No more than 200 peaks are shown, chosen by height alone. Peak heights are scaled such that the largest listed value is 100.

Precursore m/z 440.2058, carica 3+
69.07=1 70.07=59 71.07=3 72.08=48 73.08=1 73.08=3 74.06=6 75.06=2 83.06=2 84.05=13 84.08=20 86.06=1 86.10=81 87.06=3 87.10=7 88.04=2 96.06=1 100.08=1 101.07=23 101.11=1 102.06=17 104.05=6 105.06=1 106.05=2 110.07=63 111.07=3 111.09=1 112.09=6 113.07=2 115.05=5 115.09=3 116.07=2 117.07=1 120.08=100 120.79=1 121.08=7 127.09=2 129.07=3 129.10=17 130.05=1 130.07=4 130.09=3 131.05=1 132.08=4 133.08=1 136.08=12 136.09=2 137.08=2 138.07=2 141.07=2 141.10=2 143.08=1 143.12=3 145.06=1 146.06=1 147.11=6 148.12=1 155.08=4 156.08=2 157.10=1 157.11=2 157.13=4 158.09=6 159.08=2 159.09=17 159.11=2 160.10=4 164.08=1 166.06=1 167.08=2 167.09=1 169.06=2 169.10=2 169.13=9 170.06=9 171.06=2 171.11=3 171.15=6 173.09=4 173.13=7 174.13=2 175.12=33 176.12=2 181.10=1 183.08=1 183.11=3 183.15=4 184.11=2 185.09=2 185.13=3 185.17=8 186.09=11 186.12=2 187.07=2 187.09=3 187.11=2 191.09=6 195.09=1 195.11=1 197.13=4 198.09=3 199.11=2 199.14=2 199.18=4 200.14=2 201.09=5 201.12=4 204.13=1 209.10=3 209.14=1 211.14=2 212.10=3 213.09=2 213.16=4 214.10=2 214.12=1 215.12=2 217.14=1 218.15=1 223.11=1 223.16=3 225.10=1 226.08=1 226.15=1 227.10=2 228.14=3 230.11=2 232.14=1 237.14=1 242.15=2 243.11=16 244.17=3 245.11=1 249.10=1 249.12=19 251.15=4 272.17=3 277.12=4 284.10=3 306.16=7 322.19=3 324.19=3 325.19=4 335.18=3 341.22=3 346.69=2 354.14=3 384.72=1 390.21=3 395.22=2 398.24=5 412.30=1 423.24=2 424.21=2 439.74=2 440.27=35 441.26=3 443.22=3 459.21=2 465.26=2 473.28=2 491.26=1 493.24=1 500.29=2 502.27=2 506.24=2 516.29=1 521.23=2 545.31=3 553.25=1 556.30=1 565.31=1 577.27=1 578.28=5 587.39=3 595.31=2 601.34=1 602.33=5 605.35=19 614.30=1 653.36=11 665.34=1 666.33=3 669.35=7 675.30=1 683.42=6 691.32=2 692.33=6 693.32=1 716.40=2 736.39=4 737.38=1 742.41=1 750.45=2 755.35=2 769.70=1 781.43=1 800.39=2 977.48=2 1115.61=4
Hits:
#1 FEGGQM(+15.99)PLHMR [75%]
#2 FEGGQMPLHM(+15.99)R [10%]
#3 another sequence or form [15%]
Organism: Streptomyces rimosus
Fragment assignments for the leading candidate:
imm. P	70.07
imm. P iso1	71.07
imm. E-H2O	84.05
imm. L/I	86.10
GG-CO internal	87.06
imm. L/I iso1	87.10
imm. Q	101.07
imm. E	102.06
imm. M	104.05
imm. M iso1	105.06
imm. H	110.07
imm. H iso1	111.07
imm. R-NH3	112.09
GG internal	115.05
imm. F	120.08
imm. F iso1	121.08
y1-H2O	157.11
y1-NH3	158.09
EG-CO internal	159.08
EG-H2O internal	169.06
y1	175.12
y1 iso1	176.12
PL-CO internal	183.15
GQ internal	186.09
EG internal	187.07
PL internal	211.14
LH-CO internal	223.16
GGQ internal	243.11
a2	249.12
LH internal	251.15
b2	277.12
y2	306.16
y3	443.22
y8²⁺	493.24
y4	556.30
y5	653.36
y6-CH4SO	736.39
y6	800.39

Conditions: The analysed material came from Streptomyces rimosus subsp. rimosus. Conditions of this sample: material: cells. The enzyme used for digestion was trypsin. Note that the instrument was Q Exactive HF. The software merged each recognised isotope cluster into one peak at charge 1.